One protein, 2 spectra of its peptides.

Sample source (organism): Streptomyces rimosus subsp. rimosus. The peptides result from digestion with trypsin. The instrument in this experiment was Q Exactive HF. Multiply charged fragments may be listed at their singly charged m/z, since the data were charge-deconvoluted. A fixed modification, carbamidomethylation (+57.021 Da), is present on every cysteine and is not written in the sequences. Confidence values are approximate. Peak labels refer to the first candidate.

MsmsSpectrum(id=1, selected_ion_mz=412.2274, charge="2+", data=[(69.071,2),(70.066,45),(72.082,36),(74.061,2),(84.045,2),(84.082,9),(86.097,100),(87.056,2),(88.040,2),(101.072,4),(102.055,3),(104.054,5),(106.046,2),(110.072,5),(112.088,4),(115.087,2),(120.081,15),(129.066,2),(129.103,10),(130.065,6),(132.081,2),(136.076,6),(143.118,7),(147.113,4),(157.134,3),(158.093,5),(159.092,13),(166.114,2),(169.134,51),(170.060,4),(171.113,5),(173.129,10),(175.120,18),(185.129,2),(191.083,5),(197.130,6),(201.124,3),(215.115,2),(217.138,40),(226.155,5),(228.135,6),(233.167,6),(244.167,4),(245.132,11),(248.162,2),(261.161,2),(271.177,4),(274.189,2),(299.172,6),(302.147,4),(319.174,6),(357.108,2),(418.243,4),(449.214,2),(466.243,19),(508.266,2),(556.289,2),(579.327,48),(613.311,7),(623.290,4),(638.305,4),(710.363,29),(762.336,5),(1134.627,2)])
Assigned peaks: 175.120 y1 +R; 319.174 y3 +SG; 466.243 y4 +F; 579.327 y5 +L; 710.363 y6 +M; 245.132 b2 +LM; 158.093 y1-NH3; 215.115 y2-NH3; 302.147 y3-NH3; 449.214 y4-NH3; 217.138 a2; 233.167 int. LF-CO; 261.161 int. LF; 86.097 imm L/I; 104.054 imm M; 112.088 imm R-NH3; 120.081 imm F
Proposed sequence: LMLFSGR, 0.99

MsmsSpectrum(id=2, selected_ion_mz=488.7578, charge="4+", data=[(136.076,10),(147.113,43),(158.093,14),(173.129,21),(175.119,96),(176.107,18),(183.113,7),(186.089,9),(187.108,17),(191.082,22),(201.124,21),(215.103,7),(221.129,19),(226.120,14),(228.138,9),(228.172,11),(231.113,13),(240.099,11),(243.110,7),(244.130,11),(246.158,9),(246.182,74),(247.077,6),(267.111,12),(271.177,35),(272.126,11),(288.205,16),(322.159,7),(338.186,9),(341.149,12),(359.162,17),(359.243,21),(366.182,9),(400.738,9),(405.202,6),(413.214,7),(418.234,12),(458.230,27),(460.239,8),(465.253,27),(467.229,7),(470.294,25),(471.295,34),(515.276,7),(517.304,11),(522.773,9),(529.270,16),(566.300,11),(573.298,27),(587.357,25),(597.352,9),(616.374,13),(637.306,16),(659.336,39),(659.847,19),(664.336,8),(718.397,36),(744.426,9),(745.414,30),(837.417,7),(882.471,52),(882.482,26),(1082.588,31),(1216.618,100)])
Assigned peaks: 147.113 y1 +K; 246.182 y2 +V; 418.234 y4 +GD; 517.304 y5 +V; 616.374 y6 +V; 745.414 y7 +E; 882.471 y8 +H; 1082.588 y10 +TV; 244.130 b2 +DK; 359.162 b3 +D; 458.230 b4 +V; 529.270 b5 +A; 322.159 b6++ +N; 228.172 y2-H2O; 226.120 b2-H2O; 341.149 b3-H2O; 272.126 int. VGD; 338.186 int. TVH; 366.182 int. VHE; 465.253 int. VHEV; 467.229 int. TVHE
Proposed sequence: DKDVANQVTVHEVVGDVK, 0.99

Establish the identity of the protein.
Ribose-phosphate pyrophosphokinase (prs, A0ABY3Z6E0).

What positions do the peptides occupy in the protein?
LMLFSGR (12-18), DKDVANQVTVHEVVGDVK (204-221).

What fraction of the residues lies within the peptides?
Coverage: 25 of 324 residues, 8%.